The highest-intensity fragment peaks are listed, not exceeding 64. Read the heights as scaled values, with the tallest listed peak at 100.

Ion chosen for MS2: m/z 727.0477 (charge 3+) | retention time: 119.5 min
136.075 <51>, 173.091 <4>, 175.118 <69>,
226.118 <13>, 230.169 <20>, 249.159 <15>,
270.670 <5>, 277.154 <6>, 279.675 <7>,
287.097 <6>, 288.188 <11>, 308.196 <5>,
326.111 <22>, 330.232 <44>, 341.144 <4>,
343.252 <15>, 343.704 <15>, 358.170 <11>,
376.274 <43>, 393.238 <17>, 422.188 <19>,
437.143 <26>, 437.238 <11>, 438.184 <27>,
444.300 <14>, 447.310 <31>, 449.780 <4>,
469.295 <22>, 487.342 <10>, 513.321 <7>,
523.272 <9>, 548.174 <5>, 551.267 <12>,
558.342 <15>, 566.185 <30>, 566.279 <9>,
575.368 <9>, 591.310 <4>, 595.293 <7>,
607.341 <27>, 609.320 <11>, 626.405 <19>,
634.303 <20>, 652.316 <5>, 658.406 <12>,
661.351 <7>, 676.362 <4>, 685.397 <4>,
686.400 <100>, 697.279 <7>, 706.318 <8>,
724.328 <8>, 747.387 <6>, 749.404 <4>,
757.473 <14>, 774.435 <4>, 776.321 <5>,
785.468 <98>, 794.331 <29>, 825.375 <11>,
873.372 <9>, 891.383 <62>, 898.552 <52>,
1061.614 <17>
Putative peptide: (+229.16)-ITNQVIYLNPPIEEC(+47.98)R
How sure: fairly confident, 90%
Could also be: none in contention
Theoretical neutral mass: 2178.1194 Da
Precursor error: +0.9 ppm
Bond coverage: 12 of 15
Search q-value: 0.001
Organism: Homo sapiens
Annotation: {"136.075": "imm(Y)", "175.118": "y1", "230.169": "intact tag", "249.159": "int. IY-CO", "277.154": "int. IY", "308.196": "int. PPI", "326.111": "y2", "343.252": "b1", "437.143": "y3-H2O", "437.238": "int. PPIE", "444.300": "b2", "558.342": "b3", "566.185": "y4-H2O", "566.279": "int. PPIEE", "658.406": "a4", "686.400": "b4", "697.279": "y5", "757.473": "a5", "776.321": "y6-H2O", "785.468": "b5", "794.331": "y6", "873.372": "y7-H2O", "891.383": "y7", "898.552": "b6", "1061.614": "b7"}

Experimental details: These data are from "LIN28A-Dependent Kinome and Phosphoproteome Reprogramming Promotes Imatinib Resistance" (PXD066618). The biological source of the sample is Homo sapiens. The study compares the proteome and phosphoproteome of the K562 chronic myeloid leukemia cell line with an imatinib-resistant derivative (ImR), cultured with or without imatinib, to find mediators of tyrosine kinase inhibitor resistance. Further TMT plexes compare ImR cells with LIN28A shRNA knockdown against scrambled control, and K562 cells overexpressing LIN28A against empty vector. Each run is a high-pH fraction of one multiplexed TMT-11plex pool, so conditions are mixed within each run. SP3 cleanup, LysC/trypsin digestion, TMT-11plex labelling with pervanadate-treated pTyr booster channel; SH2-superbinder pTyr enrichment then Ti4+-IMAC pSer/pThr enrichment; high-pH reversed-phase fractionation; nanoLC C18 on a Q Exactive Plus in DDA mode. Conditions of this sample: material: cells; medium: IMDM with GlutaMAX and 10% fetal bovine serum; extract: pSer/pThr phosphopeptides (Ti4+-IMAC). The digesting enzyme was trypsin. Recorded with HCD fragmentation (instrument: Q Exactive Plus).